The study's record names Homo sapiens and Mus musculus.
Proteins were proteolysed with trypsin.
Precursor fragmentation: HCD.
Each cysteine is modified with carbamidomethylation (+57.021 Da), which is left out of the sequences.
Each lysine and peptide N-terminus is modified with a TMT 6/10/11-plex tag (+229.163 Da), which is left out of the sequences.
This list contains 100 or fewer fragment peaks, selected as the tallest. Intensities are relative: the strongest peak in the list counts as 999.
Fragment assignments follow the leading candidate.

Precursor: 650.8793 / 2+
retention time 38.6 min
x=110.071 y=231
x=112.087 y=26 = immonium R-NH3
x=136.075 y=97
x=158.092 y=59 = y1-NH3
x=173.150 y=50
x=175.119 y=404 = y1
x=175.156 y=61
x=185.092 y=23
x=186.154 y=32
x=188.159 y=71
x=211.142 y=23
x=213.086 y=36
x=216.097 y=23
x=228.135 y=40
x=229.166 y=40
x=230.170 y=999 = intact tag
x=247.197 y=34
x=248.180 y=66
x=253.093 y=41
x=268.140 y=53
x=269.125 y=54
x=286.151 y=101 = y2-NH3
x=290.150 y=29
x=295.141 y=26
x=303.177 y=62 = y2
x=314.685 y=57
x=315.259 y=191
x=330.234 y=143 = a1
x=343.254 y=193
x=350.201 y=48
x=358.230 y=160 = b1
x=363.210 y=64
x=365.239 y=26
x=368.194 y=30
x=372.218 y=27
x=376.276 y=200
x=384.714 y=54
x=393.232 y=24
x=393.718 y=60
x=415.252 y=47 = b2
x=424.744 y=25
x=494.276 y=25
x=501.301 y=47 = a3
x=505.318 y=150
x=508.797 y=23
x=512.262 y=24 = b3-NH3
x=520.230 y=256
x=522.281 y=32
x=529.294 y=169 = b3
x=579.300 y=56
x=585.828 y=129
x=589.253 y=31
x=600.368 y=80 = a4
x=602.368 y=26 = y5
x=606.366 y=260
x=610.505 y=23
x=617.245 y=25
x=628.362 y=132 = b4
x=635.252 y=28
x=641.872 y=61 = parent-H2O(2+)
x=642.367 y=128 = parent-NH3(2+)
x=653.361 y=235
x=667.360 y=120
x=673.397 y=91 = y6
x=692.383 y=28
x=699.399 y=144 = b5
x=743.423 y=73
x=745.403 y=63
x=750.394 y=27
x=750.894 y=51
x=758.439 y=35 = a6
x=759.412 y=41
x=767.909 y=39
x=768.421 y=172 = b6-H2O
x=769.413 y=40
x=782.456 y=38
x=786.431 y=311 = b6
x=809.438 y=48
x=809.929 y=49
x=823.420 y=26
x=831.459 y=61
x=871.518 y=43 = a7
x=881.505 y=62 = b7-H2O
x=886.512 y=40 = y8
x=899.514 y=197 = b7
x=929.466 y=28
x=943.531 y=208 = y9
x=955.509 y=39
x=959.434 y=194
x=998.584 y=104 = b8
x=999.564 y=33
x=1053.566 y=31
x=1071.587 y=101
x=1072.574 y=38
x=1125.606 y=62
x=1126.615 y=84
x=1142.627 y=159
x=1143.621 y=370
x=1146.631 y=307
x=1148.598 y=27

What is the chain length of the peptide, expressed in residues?
10 residues long.

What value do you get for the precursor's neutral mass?
Applying (m/z − 1.00728) × 2 yields 1299.744 Da.

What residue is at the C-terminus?
Arginine (R).

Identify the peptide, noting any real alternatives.
QGNVASLVQR
Match probability: 0.99
Could also be: none
Further peaks fit a co-eluting peptide: YEGIRPAPGYPSQPDHTEK, charge 4, m/z 650.84; its peaks: y1 376.276, y2 505.318, b2 522.281, b3 579.300, y3 606.366, b4 692.383, y4 743.423, y6 955.509